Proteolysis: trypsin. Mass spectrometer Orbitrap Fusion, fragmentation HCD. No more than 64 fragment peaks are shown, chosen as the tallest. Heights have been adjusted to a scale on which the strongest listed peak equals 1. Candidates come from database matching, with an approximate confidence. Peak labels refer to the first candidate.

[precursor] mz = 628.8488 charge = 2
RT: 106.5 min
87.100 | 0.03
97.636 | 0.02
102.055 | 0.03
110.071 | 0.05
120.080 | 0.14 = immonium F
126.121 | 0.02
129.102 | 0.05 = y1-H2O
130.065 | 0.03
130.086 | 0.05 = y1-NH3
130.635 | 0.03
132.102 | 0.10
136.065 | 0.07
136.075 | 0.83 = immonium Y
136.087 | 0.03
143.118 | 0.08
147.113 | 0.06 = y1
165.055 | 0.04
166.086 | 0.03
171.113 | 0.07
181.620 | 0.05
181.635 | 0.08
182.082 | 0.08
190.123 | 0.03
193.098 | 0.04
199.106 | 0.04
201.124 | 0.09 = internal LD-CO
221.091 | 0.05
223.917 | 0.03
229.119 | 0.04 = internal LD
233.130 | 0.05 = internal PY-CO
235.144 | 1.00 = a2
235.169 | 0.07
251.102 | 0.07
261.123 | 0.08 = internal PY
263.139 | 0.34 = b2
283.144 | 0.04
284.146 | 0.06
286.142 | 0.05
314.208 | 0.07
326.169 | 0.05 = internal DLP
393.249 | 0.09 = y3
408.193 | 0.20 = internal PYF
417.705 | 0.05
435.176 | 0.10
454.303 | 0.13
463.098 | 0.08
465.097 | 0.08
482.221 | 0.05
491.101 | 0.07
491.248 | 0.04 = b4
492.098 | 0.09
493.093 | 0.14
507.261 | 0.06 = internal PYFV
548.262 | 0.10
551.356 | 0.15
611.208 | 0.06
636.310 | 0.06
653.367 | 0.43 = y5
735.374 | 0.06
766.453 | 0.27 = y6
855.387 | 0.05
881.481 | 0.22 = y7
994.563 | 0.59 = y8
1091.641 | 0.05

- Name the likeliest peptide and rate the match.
  YVLDLPYFVK - high, 99%

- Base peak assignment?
  m/z 235.144, ion a2, the first 2 residues (YV), charge 1+, minus CO.

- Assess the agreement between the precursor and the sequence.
  The calculated value is m/z 628.8499, and the resulting error is -1.8 ppm.